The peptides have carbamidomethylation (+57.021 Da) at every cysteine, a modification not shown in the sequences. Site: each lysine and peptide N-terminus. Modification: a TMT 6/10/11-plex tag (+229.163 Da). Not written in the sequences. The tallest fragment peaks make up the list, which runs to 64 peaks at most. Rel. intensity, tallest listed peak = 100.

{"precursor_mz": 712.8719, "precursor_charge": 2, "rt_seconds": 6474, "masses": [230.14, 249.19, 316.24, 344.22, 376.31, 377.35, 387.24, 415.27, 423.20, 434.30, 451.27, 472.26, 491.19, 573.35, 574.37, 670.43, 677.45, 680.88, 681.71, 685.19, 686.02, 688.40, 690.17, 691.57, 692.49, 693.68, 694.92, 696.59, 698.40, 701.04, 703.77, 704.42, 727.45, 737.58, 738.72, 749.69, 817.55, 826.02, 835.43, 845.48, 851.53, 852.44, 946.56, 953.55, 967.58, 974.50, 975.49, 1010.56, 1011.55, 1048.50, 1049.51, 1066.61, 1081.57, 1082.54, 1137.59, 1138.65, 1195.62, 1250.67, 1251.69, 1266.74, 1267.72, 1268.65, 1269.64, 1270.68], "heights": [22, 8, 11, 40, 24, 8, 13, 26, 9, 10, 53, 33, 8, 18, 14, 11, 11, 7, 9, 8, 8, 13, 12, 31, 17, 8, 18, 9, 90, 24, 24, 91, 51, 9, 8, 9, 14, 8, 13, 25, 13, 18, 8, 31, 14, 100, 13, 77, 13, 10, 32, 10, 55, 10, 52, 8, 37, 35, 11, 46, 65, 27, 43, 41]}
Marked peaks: 316.24 = a1, 344.22 = b1, 387.24 = a2, 415.27 = b2, 434.30 = y3-NH3, 451.27 = y3, 472.26 = b3, 670.43 = a5, 698.40 = b5, 703.77 = precursor-H2O 2+, 727.45 = y5, 845.48 = b6, 946.56 = a7, 953.55 = y7, 974.50 = b7, 975.49 = b7 M+1, 1010.56 = y8, 1011.55 = y8 M+1, 1081.57 = y9, 1082.54 = y9 M+1, 1137.59 = b8, 1138.65 = b8 M+1, 1250.67 = b9, 1251.69 = b9 M+1
ID: NAGPEFQ[+0.9840]YIR
P(correct): 99%
Modifications: deamidation on Q7
Molecular formula: C62[13C]4H98N15[15N]O19
Theoretical neutral mass: 1423.7299 Da
Protein match: Collagen alpha-3(VI) chain (Col6a3, E9PWQ3)
Taxon: Mus musculus
Measured neutral mass: 1423.729 Da

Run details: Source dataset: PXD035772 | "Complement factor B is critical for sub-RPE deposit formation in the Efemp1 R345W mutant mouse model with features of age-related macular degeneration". This sample is of Mus musculus origin. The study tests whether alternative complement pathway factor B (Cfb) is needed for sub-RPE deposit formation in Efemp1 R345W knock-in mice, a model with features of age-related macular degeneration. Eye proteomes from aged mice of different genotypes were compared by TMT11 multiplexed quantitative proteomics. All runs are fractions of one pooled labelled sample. The digest was prepared with trypsin. Instrument: Orbitrap Fusion Lumos; fragmentation: CID. Expect fragment mass errors of up to 0.5 m/z.